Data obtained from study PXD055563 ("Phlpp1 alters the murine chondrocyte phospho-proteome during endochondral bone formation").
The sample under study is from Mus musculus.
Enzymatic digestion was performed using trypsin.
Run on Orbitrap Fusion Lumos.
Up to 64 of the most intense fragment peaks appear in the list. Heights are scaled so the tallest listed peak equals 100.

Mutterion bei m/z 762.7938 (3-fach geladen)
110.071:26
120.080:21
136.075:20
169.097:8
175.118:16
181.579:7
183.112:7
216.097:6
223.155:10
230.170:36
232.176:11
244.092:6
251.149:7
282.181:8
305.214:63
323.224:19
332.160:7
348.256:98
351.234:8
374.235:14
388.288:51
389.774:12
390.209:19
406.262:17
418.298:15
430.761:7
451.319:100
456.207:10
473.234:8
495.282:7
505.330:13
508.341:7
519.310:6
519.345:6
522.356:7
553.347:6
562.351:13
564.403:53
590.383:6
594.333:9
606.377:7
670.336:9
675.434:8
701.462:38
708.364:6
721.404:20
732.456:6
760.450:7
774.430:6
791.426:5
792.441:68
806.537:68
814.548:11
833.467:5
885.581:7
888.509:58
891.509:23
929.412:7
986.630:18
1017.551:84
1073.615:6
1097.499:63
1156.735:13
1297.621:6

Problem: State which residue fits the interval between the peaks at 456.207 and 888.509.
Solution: The interval measures 432.302 and matches lysine (K) with a TMTpro tag, residue mass 432.302.

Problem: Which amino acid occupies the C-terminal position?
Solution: Lysine, symbol K.

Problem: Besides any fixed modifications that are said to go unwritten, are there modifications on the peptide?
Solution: Yes; a TMTpro tag on the N-terminus, trioxidation on C1, a TMTpro tag on K2 and a TMTpro tag on K12.

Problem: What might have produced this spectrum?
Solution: [TMTpro]-C[Trioxidation]K[TMTpro]ELGITALHIK[TMTpro] 90%

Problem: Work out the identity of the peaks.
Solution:
m/z 451.319: y1
m/z 1017.551: b3
m/z 305.214: whole tag
m/z 888.509: b2
m/z 564.403: y2
m/z 701.462: y3
m/z 110.071: H immonium
m/z 986.630: y6
m/z 1156.735: y8
m/z 814.548: y4
m/z 456.207: b1
m/z 594.333: b5²⁺
m/z 675.434: internal-K[TMTpro]EL
m/z 351.234: y3²⁺
m/z 885.581: y5
m/z 732.456: internal-K[TMTpro]ELG

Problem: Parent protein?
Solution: Small ribosomal subunit protein uS11 (Rps14, P62264), residues 85 to 96.

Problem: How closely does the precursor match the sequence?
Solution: The error is -0.1 ppm relative to the theoretical m/z of 762.7939.

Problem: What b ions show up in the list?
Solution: b1, b2, b3 and b5.

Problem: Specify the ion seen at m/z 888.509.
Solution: That's b2 at m/z 888.509, in other words the first 2 residues (CK), charge 1+.